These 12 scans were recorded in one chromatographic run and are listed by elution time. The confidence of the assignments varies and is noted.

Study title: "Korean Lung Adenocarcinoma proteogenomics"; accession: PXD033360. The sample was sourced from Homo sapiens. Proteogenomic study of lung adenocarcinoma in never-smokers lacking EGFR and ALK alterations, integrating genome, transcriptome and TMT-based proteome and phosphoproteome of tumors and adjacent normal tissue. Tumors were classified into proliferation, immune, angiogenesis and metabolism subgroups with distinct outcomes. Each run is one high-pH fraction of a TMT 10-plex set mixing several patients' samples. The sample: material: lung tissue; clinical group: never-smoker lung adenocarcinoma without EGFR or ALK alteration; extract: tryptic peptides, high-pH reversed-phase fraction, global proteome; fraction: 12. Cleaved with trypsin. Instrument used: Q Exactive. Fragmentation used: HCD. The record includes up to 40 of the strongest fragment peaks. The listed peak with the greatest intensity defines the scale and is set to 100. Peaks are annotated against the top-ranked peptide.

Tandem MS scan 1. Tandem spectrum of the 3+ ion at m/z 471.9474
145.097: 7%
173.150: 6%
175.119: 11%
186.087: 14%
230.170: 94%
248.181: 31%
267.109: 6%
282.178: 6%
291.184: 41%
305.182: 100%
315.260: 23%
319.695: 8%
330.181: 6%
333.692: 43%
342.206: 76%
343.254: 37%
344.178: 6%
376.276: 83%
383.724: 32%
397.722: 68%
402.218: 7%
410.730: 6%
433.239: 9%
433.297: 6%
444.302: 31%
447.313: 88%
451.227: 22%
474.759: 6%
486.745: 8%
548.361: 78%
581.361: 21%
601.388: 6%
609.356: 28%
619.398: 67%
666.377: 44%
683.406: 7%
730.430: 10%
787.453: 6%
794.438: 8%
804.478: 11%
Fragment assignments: 376.276 (y1 +K(tmt)); 447.313 (y2 +A); 548.361 (y3 +T); 619.398 (y4 +A); 804.478 (y6 +GQ); 343.254 (b1 +(tmt)-L); 609.356 (b3 +EH); 305.182 (b3^2); 666.377 (b4 +G); 333.692 (b4^2); 794.438 (b5 +Q); 397.722 (b5^2); 433.239 (b6^2 +A); 601.388 (y4-H2O); 730.430 (y5-NH3); 787.453 (y6-NH3); 474.759 (b7-H2O^2); 315.260 (a1); 444.302 (a2); 581.361 (a3); 186.087 (internal GQ); 267.109 (internal EH); 230.170 (cleaved tag)
Interpretation: (tmt)-LEHGQATAK(tmt) at M+1
Confidence in the match: secure, 99%
Protein: Epiplakin (EPPK1, P58107) | Species: Homo sapiens | Residues the ladder does not order: E2-H3

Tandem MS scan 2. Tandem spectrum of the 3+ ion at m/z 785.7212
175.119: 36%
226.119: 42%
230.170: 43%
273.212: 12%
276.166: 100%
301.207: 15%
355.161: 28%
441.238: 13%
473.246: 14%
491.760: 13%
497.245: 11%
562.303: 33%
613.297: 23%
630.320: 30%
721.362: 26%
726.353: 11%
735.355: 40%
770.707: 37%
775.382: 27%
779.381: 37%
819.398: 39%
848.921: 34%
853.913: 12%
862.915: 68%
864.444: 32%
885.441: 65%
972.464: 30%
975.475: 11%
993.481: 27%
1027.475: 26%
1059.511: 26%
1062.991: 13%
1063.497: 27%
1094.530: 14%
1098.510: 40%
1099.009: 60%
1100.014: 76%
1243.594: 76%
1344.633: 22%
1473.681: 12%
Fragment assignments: 175.119 (y1 +R); 276.166 (y2 +T); 630.320 (y5 +PQE); 885.441 (y8 +PAS); 972.464 (y9 +S); 1059.511 (y10 +S); 1243.594 (y12 +PS); 1344.633 (y13 +T); 1473.681 (y14 +E); 1027.475 (y19^2); 301.207 (b1 +(tmt)-A); 562.303 (b4 +SSS); 441.238 (b6^2 +YR); 735.355 (b12^2); 819.398 (b14^2 +PA); 862.915 (b15^2 +S); 975.475 (b17^2 +PQ); 613.297 (y5-NH3); 864.444 (b6-NH3); 993.481 (b7-NH3); 497.245 (b7-NH3^2); 1094.530 (b8-NH3); 726.353 (b12-H2O^2); 853.913 (b15-H2O^2); 273.212 (a1); 779.381 (precursor-H2O^3); 226.119 (internal PQ); 355.161 (internal PQE); 230.170 (cleaved tag)
Interpretation: (tmt)-ASSSYRETPSSSPASPQETR at M+1
Confidence in the match: secure, 99%
Protein: Sorbin and SH3 domain-containing protein 1 (SORBS1, Q9BX66) | Species: Homo sapiens | Residues the ladder does not order: Y5-R6, P9-S10, P13-A14, P16-Q17

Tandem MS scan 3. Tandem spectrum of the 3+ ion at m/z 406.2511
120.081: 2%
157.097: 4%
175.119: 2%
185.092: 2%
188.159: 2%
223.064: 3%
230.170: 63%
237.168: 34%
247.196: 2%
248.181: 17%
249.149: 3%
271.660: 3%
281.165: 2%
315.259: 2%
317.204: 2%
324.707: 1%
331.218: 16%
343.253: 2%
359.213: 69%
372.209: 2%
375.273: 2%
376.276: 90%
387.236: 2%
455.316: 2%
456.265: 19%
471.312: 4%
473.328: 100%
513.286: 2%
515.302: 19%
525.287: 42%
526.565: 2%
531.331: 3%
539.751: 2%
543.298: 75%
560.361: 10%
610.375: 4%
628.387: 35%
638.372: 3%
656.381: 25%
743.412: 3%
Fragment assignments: 376.276 (y1 +K(tmt)); 473.328 (y2 +P); 237.168 (y2^2); 560.361 (y3 +S); 359.213 (b1 +(tmt)-E); 456.265 (b2 +P); 543.298 (b3 +S); 656.381 (b4 +L); 743.412 (b5 +S); 455.316 (y2-H2O); 525.287 (b3-H2O); 638.372 (b4-H2O); 331.218 (a1); 515.302 (a3); 628.387 (a4); 157.097 (internal PS-CO); 185.092 (internal PS); 230.170 (cleaved tag)
Interpretation: (tmt)-EPSLSPK(tmt) at M+1
Confidence in the match: secure, 99%
Protein: Complement decay-accelerating factor (CD55, P08174) | Species: Homo sapiens | Residues the ladder does not order: none

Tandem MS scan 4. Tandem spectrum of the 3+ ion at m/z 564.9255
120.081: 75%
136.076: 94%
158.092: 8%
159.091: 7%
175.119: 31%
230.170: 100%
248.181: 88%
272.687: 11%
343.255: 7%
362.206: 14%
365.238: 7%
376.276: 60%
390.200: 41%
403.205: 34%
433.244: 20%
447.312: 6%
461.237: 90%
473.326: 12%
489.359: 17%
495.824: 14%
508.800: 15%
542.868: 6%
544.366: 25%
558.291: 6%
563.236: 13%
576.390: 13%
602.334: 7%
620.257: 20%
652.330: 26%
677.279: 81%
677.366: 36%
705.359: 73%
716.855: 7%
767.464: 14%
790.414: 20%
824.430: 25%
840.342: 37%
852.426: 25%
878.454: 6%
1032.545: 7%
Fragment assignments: 175.119 (y1 +R); 403.205 (y4 +GGN); 563.236 (y5 +C(cam)); 620.257 (y6 +G); 677.279 (y7 +G); 840.342 (y8 +Y); 390.200 (b1 +(tmt)-C(cam)); 461.237 (b2 +A); 558.291 (b3 +P); 705.359 (b4 +F); 852.426 (b5 +F); 158.092 (y1-NH3); 362.206 (a1); 433.244 (a2); 677.366 (a4); 824.430 (a5); 120.081 (immonium F); 136.076 (immonium Y); 230.170 (cleaved tag)
Interpretation: (tmt)-C(cam)APFFYGGC(cam)GGNR at M+1
Confidence in the match: secure, 99%
Protein: Amyloid-beta precursor protein (APP, P05067) | Species: Homo sapiens | Residues the ladder does not order: G10-N12

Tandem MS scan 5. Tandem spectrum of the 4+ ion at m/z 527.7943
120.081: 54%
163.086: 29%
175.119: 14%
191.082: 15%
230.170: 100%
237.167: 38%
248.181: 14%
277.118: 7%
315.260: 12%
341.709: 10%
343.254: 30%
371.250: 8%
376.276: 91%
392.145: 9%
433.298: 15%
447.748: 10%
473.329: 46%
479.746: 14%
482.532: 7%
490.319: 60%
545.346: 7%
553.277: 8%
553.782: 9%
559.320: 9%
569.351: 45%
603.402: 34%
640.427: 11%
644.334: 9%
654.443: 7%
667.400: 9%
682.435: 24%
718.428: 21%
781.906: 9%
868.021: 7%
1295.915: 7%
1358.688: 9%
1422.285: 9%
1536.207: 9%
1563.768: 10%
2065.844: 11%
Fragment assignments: 376.276 (y1 +K(tmt)); 473.329 (y2 +P); 237.167 (y2^2); 781.906 (y11^2); 545.346 (b3 +(tmt)-TTI); 341.709 (b4^2 +H); 479.746 (b6^2 +EM(ox)); 553.277 (b7^2 +F); 644.334 (b9-H2O^2); 120.081 (immonium F); 230.170 (cleaved tag); 553.782 (b7^2 iso1)
Interpretation: (tmt)-TTIHEM(ox)FLSTLDPK(tmt) at M+1
Confidence in the match: favoured, 80%

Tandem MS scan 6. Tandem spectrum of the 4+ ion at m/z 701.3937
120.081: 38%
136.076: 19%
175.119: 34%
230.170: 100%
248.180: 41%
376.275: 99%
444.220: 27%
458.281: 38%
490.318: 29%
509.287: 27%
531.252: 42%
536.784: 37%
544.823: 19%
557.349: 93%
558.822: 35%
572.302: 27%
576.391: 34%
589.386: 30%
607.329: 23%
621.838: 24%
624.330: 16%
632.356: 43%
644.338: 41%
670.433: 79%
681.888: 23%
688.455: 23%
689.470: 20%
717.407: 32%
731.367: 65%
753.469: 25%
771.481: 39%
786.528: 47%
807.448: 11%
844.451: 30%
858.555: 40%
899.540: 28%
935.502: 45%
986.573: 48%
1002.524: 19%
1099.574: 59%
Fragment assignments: 376.275 (y1 +K(tmt)); 576.391 (y3 +SI); 689.470 (y4 +L); 786.528 (y5 +P); 509.287 (b6^2); 558.822 (b7^2 +V); 632.356 (b8^2 +F); 681.888 (b9^2 +V); 717.407 (b10^2 +A); 624.330 (b14^3); 120.081 (immonium F); 230.170 (cleaved tag)
Interpretation: (tmt)-RFIQENVFVAANHN(deam)GSPLSIK(tmt) at M+2
Confidence in the match: uncertain, 60%
Next best: (tmt)-RFIQENVFVAAN(deam)HNGSPLSIK(tmt) at M+2 - outside chance, 20%; (tmt)-RFIQENVFVAANHNGSPLSIK(tmt) at M+3 - outside chance, 10%
Deamidation and a 13C precursor both add about 1 Da.
Protein: Uridine 5'-monophosphate synthase (UMPS, P11172) | Species: Homo sapiens

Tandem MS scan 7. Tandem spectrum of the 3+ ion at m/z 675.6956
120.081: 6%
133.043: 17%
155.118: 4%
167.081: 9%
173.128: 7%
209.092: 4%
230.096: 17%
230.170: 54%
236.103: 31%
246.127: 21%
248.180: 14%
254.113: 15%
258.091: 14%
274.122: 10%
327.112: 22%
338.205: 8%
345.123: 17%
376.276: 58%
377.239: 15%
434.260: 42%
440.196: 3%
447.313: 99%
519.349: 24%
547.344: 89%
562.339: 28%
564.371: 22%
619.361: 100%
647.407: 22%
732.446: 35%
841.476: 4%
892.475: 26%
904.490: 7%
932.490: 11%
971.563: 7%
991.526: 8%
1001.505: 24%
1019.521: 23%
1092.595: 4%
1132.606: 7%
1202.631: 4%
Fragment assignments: 376.276 (y1 +K(tmt)); 447.313 (y2 +A); 562.339 (y3 +D); 619.361 (y4 +G); 732.446 (y5 +L); 892.475 (y6 +C(cam)); 1092.595 (y8 +SI); 377.239 (b1 +(tmt)-F); 434.260 (b2 +G); 547.344 (b3 +I); 932.490 (b6 +QPC(cam)); 1019.521 (b7 +S); 1132.606 (b8 +I); 1001.505 (b7-H2O); 519.349 (a3); 904.490 (a6); 991.526 (a7); 230.096 (internal PC(cam)-CO); 246.127 (internal IC(cam)-CO); 258.091 (internal PC(cam)); 274.122 (internal IC(cam)); 327.112 (internal PC(cam)S-H2O); 345.123 (internal PC(cam)S); 120.081 (immonium F); 133.043 (immonium C(cam)); 230.170 (cleaved tag)
Interpretation: (tmt)-FGIQPC(cam)SIC(cam)LGDAK(tmt) at M+1
Confidence in the match: secure, 99%
Protein: E3 ubiquitin-protein ligase RNF213 (RNF213, Q63HN8) | Species: Homo sapiens | Residues the ladder does not order: Q4-C6

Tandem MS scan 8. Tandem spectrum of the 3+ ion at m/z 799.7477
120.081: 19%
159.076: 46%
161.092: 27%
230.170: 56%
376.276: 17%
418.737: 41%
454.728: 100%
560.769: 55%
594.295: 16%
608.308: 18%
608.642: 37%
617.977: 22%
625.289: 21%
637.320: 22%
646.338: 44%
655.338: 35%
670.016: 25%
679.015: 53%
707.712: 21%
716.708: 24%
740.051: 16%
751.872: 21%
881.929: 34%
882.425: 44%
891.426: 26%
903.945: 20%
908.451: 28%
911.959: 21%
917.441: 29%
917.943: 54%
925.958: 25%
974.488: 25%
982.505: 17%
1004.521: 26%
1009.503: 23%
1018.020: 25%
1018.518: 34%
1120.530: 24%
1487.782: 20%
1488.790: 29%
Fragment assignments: 161.092 (y2 +AA); 1487.782 (y14); 637.320 (b3 +(tmt)-FME); 908.451 (b5 +RD); 454.728 (b5^2); 1120.530 (b7 +PD); 560.769 (b7^2); 625.289 (b8^2 +E); 925.958 (b13^2); 982.505 (b14^2 +I); 1018.020 (b15^2 +A); 891.426 (b5-NH3); 881.929 (b12-NH3^2); 917.441 (b13-NH3^2); 1009.503 (b15-NH3^2); 120.081 (immonium F); 230.170 (cleaved tag); 882.425 (b12-NH3^2 iso1); 917.943 (b13-NH3^2 iso1); 1018.518 (b15^2 iso1); 1488.790 (y14 iso1)
Interpretation: (tmt)-FMERDPDELRFNAIALSAA at M+2
Confidence in the match: probable, 90%
Protein: Ubiquitin carboxyl-terminal hydrolase isozyme L3 (UCHL3, P15374) | Species: Homo sapiens | Residues the ladder does not order: F1-E3, R4-D5, P6-D7, L9-A13, L16-S17

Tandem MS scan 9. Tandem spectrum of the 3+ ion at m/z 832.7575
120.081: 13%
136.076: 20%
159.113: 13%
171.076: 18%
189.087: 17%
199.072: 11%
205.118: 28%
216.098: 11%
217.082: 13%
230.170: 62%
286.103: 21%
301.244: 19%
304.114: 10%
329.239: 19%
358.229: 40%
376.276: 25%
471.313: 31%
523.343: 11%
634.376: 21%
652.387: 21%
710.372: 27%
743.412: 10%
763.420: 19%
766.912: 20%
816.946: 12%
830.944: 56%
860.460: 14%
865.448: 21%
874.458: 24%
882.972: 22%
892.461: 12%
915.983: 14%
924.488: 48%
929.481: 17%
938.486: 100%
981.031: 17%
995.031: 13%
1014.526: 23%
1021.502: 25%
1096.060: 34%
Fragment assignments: 205.118 (y2 +SV); 358.229 (b1 +(tmt)-Q); 471.313 (b2 +L); 634.376 (b3 +Y); 763.420 (b4 +E); 892.461 (b5 +E); 1021.502 (b6 +E); 710.372 (b9^2 +IRE); 766.912 (b10^2 +L); 830.944 (b11^2 +Q); 874.458 (b12^2 +S); 938.486 (b13^2 +Q); 995.031 (b14^2 +I); 1096.060 (b16^2 +SD); 865.448 (b12-H2O^2); 929.481 (b13-H2O^2); 171.076 (internal TS-H2O); 189.087 (internal TS); 199.072 (internal DT-H2O); 216.098 (internal QS); 217.082 (internal DT); 286.103 (internal SDT-H2O); 304.114 (internal SDT); 136.076 (immonium Y); 230.170 (cleaved tag)
Interpretation: (tmt)-QLYEEEIRELQSQISDTSV
Confidence in the match: secure, 99%
Precursor mass error: -3.5 ppm | Protein: Keratin, type II cytoskeletal 8 (KRT8, P05787) | Species: Homo sapiens | Cleavage: one end was not made by the enzyme | Residues the ladder does not order: I7-E9, S15-D16, S18-V19

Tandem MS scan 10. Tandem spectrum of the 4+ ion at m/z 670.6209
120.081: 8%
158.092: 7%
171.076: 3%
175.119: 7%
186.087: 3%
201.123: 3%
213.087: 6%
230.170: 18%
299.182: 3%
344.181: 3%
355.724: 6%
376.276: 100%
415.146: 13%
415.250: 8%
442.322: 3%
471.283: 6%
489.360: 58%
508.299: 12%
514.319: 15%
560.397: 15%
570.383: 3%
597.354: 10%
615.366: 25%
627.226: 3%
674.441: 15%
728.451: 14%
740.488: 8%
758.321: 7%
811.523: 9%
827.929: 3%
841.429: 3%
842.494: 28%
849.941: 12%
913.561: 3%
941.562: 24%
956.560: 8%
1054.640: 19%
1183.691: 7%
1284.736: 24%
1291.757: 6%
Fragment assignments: 376.276 (y1 +K(tmt)); 489.360 (y2 +L); 560.397 (y3 +A); 674.441 (y4 +N); 415.250 (b3 +(tmt)-GAG); 514.319 (b4 +V); 615.366 (b5 +T); 728.451 (b6 +L); 842.494 (b7 +N); 941.562 (b8 +V); 1054.640 (b9 +L); 1183.691 (b10 +E); 597.354 (b5-H2O); 913.561 (a8); 158.092 (internal NA-CO); 186.087 (internal NA); 201.123 (internal VT); 230.170 (cleaved tag)
Interpretation: (tmt)-GAGVTLNVLEM(ox)TSEDLENALK(tmt) at M+1
Confidence in the match: probable, 90%
Residues the ladder does not order: G1-G3, M11-E17

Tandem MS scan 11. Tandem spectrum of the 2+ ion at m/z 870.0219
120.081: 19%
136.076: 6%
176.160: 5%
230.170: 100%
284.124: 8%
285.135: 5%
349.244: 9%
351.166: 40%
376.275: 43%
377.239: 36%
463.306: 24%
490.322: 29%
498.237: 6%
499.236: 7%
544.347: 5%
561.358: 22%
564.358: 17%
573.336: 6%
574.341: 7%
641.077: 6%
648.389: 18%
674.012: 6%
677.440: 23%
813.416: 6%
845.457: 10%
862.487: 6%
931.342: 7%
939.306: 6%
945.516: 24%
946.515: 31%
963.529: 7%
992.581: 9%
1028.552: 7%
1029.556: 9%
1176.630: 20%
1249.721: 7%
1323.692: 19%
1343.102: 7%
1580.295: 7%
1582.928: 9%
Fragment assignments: 376.275 (y1 +K(tmt)); 463.306 (y2 +S); 564.358 (y3 +T); 677.440 (y4 +L); 992.581 (y7 +S(fo)TV); 1249.721 (y10 +ASV); 377.239 (b1 +(tmt)-F); 490.322 (b2 +L); 561.358 (b3 +A); 648.389 (b4 +S); 862.487 (b6 +VS(fo)); 963.529 (b7 +T); 945.516 (b7-H2O); 349.244 (a1); 120.081 (immonium F); 230.170 (cleaved tag)
Interpretation: (tmt)-FLASVS(fo)TVLTSK(tmt)
Confidence in the match: probable, 85%
Precursor mass error: +0.6 ppm | Protein: Hemoglobin subunit alpha (HBA1, P69905) | Species: Homo sapiens | Residues the ladder does not order: none

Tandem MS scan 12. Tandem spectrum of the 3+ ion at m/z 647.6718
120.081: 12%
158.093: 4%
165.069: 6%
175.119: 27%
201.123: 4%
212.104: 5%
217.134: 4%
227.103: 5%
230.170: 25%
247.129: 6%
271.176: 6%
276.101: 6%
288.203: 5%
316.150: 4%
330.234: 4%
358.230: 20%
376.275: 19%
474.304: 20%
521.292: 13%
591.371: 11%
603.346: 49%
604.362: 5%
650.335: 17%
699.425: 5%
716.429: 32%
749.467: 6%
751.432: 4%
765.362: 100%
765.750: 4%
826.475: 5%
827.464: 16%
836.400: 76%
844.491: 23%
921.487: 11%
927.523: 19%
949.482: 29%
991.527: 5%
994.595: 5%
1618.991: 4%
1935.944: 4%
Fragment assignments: 175.119 (y1 +R); 288.203 (y2 +L); 474.304 (y4 +SV); 603.346 (y5 +E); 716.429 (y6 +L); 844.491 (y7 +Q); 991.527 (y8 +M(ox)); 358.230 (b1 +(tmt)-Q); 521.292 (b2 +Y); 650.335 (b3 +E); 765.362 (b4 +D); 836.400 (b5 +A); 949.482 (b6 +L); 158.093 (y1-NH3); 271.176 (y2-NH3); 826.475 (y7-H2O); 827.464 (y7-NH3); 927.523 (y8-CH4SO); 330.234 (a1); 921.487 (a6); 276.101 (internal M(ox)Q); 316.150 (internal ESV); 230.170 (cleaved tag)
Interpretation: (tmt)-QYEDALM(ox)QLESVLR at M+1
Confidence in the match: secure, 99%
Protein: Cytochrome P450 20A1 (CYP20A1, Q6UW02) | Species: Homo sapiens | Residues the ladder does not order: S11-V12